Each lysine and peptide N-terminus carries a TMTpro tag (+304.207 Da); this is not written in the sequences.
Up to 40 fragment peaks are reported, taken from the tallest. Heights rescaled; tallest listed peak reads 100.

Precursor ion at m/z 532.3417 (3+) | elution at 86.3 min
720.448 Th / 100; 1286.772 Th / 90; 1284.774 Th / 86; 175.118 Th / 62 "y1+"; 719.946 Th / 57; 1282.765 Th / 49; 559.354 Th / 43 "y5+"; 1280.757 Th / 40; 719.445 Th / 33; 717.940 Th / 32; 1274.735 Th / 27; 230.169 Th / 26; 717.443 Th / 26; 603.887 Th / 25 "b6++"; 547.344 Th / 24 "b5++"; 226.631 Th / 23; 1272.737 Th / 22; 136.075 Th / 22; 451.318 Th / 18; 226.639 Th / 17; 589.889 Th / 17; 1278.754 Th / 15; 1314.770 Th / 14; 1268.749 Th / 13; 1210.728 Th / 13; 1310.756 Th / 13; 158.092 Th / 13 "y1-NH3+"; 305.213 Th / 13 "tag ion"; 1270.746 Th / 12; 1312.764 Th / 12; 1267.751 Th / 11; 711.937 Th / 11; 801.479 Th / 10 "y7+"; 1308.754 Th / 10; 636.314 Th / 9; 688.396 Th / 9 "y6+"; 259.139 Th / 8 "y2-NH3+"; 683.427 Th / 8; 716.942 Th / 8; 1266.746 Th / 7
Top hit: GKLEGLLTR (prob. 99%)
Modifications: only the fixed ones | Chemical formula: C59[13C]14H129N15[15N]4O19 | Monoisotopic mass: 1594.0063 Da | Precursor mass error: -1.9 ppm | Cleavages seen: 6 of 8 | Protein: 5-oxoprolinase (Oplah, Q8K010) | Position in protein: 174-182 | Order not fixed by the main ion series: G1-K2, L7-T8

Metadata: Taxon: Mus musculus. Sample conditions: run type: fraction series; material: soleus muscle; fraction: 30. Digestion was done with trypsin. Acquired on Orbitrap Exploris 480 with HCD.